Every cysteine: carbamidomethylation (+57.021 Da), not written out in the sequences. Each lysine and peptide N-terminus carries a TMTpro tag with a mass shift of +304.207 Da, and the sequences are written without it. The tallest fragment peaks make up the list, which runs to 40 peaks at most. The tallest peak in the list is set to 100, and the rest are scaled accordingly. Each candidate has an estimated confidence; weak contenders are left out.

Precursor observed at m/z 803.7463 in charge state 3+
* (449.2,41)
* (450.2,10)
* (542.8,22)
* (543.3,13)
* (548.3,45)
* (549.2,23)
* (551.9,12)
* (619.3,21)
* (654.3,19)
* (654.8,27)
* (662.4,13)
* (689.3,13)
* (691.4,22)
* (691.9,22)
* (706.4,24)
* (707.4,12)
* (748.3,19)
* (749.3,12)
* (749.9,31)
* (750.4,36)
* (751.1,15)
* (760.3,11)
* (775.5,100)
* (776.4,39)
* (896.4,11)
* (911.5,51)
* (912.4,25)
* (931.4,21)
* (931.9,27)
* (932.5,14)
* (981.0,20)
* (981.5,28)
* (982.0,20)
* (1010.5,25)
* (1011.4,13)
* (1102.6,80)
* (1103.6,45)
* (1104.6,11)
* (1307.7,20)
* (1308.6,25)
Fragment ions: 449.2 [y3 +CNR], 548.3 [y4 +V], 619.3 [y5 +A], 748.3 [y6 +E], 911.5 [y7 +Y], 1010.5 [y8 +V], 1307.7 [y11 +PSL], 654.8 [y11++], 662.4 [b3 +EVE], 775.5 [b4 +L], 1102.6 [b7 +PTE], 551.9 [b7++], 749.9 [b11++], 896.4 [b13++ +YE], 931.9 [b14++ +A], 981.5 [b15++ +V], 760.3 [y13-H2O++], 691.4 [b10-H2O++], 450.2 [y3 13C], 776.4 [b4 13C], 912.4 [y7 13C], 1011.4 [y8 13C], 1103.6 [b7 13C]
Shortlist:
1. EVELPTEPSLVYEAVCNR, probability 99%
PTMs: only the fixed ones | Formula: C99[13C]7H170N24[15N]2O35S | Calculated mass: 2408.2218 Da | Precursor mass error: -2.0 ppm | Matched intensity: 69% | Source protein: Receptor-interacting serine/threonine-protein kinase 3 (RIPK3, Q9Y572) | Species: Homo sapiens | Neutral mass: 2408.217 Da

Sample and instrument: Sample organism: Homo sapiens. The sample: strain: Ramos; material: cells; extract: streptavidin enrichment of probe-labelled proteins (protein-directed ABPP); method: TMT multiplex, MS3, Orbitrap; multiplexed conditions: DMSO or competitors FWG-1A, FWG-1B, FWG-2A, FWG-2B (50 µM, 3 h) followed by alkyne probes FWG-3A, FWG-3B, FWG-4A, FWG-4B (10 µM, 1 h); fraction: 06. The peptides come from proteins digested with trypsin. Precursors were fragmented using CID. Fragment masses are of low resolution, good to about 0.5 m/z.